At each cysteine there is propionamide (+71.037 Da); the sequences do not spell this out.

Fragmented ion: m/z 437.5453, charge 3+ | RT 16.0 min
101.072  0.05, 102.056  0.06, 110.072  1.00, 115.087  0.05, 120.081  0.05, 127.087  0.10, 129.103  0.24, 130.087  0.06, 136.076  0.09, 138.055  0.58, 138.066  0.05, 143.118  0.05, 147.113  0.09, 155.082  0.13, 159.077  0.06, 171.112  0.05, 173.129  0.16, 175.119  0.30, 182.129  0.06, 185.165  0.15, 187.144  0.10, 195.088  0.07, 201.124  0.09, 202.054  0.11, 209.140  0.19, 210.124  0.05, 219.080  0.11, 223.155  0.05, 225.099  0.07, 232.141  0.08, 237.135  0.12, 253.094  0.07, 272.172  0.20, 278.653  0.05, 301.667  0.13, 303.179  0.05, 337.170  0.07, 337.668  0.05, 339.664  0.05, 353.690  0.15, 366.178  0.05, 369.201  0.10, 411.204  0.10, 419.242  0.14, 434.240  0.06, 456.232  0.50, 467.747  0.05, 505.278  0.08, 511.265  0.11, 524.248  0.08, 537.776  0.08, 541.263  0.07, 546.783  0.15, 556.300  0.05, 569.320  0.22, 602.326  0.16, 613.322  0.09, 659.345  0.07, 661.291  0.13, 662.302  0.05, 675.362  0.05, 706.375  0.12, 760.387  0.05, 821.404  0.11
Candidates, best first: {"AM(+15.99)ASIDHISHGR": "90%"}
Formula: C53H87N19O18S
Observed mass: 1309.614 Da
Order taken from the database: A1-M2
Fragment annotation: 110.07 [H immonium]; 456.23 [y4]; 175.12 [y1]; 569.32 [y5]; 173.13 [internal-SI-CO]; 546.78 [y10²⁺]; 353.69 [y6²⁺]; 155.08 [b2-CH4SO]; 706.38 [y6]; 511.27 [y9²⁺]; 821.40 [y7]; 219.08 [b2]; 369.20 [y3]; 411.20 [y7²⁺]; 201.12 [internal-SI]; 537.78 [y10-H2O²⁺]; 232.14 [y2]; 195.09 [internal-HG]; 253.09 [internal-DH]; 225.10 [internal-SH]; 541.26 [b6-CH4SO]; 159.08 [internal-AS]; 467.75 [y8²⁺]
Probably mixed in: HVESNQGHFPR (3+), giving 237.14 [b2]; 272.17 [y2]; 366.18 [b3]; 419.24 [y3]; 556.30 [y4]; 613.32 [y5]

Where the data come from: The protein sample was treated with trypsin for digestion. Run on Q Exactive.